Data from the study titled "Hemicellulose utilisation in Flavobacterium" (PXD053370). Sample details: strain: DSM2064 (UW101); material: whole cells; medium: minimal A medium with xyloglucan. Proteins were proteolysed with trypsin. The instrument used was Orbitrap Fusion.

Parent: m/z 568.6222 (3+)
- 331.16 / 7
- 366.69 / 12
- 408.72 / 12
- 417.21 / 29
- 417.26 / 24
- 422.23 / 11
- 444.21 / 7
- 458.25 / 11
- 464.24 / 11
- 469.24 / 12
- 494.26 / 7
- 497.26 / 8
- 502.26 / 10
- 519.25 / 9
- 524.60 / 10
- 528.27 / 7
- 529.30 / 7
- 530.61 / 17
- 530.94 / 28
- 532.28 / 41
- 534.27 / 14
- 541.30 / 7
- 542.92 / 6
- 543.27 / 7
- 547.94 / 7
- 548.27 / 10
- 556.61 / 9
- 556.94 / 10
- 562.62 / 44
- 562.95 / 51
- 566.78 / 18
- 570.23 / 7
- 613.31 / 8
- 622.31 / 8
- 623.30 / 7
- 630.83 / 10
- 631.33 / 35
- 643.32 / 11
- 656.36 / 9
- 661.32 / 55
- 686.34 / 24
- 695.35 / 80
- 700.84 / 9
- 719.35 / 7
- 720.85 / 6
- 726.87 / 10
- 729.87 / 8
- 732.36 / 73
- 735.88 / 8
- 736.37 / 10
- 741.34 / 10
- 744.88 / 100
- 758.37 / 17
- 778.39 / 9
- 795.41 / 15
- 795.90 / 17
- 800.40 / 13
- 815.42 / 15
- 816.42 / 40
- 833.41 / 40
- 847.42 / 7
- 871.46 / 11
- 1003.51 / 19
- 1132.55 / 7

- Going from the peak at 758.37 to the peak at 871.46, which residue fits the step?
  The peaks are 113.09 apart, matching leucine or isoleucine (L/I) with residue mass 113.08.

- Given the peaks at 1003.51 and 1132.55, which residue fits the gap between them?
  The observed gap, 129.04, agrees with the residue mass of glutamate (E), 129.04.

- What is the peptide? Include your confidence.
  #1 NTVEKEGLTAEDNRK	99%

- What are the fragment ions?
  417.26 [y3], 532.28 [y4], 661.32 [y5], 331.16 [y5(2+)], 732.36 [y6], 366.69 [y6(2+)], 833.41 [y7], 417.21 [y7(2+)], 1003.51 [y9], 502.26 [y9(2+)], 1132.55 [y10], 566.78 [y10(2+)], 630.83 [y11(2+)], 695.35 [y12(2+)], 744.88 [y13(2+)], 795.41 [y14(2+)], 530.61 [y14(3+)], 444.21 [b4], 758.37 [b7], 871.46 [b8], 643.32 [y5-H2O], 622.31 [y11-NH3(2+)], 686.34 [y12-H2O(2+)], 735.88 [y13-H2O(2+)], 736.37 [y13-NH3(2+)], 741.34 [b7-NH3], 562.62 [p-H2O(3+)], 562.95 [p-NH3(3+)], 530.94 [y14(3+) 13C], 795.90 [y14(2+) 13C]